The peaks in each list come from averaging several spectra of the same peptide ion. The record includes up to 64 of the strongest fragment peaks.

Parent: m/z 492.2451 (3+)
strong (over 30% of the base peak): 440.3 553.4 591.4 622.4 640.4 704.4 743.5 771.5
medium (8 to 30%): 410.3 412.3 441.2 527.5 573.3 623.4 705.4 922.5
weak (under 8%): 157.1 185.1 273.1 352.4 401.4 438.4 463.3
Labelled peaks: y5 (591.4), y6 +L (704.4), y8 +SM (922.5), b3^2 +DRP (185.1), b4 +A (440.3), b5 +I (553.4), b6 +S (640.4), b7 +M (771.5), y5-H2O (573.3), b6-H2O (622.4), a4 (412.3), b4 M+1 (441.2), b6-H2O M+1 (623.4), y6 M+1 (705.4)
Call: DRPAISMLEDAEK
Confidence: 0.99
Mods: none
Molecular formula: C61H103N17O23S
Share of listed intensity explained: 88%
Bonds covered: 6 of 12
Order not fixed by the main ion series: D1-P3, E9-K13

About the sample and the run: Taxonomy: Zea mays. Fragmentation | HCD. Low-resolution MS/MS; allow 0.5 m/z on fragment masses.